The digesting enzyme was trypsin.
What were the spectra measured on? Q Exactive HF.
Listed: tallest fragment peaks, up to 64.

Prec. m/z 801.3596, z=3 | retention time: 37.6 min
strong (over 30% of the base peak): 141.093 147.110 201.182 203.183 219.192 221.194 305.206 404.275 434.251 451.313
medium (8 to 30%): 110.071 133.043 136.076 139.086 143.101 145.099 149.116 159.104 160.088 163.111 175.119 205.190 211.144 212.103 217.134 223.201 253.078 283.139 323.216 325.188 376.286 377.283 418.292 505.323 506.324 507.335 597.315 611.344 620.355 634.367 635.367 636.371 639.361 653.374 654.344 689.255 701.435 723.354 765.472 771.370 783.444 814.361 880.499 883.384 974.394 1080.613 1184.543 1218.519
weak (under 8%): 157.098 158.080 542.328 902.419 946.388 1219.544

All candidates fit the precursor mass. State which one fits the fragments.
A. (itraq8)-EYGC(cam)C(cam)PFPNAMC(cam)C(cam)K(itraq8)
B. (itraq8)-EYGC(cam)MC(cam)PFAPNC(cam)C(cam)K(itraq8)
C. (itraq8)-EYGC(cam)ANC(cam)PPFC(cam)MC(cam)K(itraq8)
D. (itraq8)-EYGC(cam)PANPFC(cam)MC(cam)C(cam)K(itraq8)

A
Looking at matched b and y ions, we get 11 for A, 7 for B, 7 for C and 8 for D.

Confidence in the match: firm
Assigned peaks:
133.043  Imm-C(cam)
136.076  Imm-Y
434.251  b_1
451.313  y_1
597.315  b_2
611.344  y_2
654.344  b_3
771.370  y_3
814.361  b_4
902.419  y_4
974.394  b_5
1184.543  y_7
1218.519  b_7